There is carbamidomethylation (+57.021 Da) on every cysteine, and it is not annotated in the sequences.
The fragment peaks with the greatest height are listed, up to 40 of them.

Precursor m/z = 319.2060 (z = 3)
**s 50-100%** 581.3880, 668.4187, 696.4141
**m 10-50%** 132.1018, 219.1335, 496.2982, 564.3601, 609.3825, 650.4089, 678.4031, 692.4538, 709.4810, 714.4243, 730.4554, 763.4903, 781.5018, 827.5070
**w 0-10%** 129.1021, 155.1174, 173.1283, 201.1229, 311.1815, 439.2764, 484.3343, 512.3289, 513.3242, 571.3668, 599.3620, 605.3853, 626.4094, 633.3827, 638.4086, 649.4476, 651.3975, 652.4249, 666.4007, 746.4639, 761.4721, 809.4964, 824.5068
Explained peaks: none
Interpretation: no peptide assigned
Neutral mass: 954.596 Da

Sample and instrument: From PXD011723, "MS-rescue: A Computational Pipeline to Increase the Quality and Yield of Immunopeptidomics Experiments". Organism: Homo sapiens. Keep in mind that nobody digested this sample with a protease before measuring it. MS instrument: Orbitrap Fusion Lumos.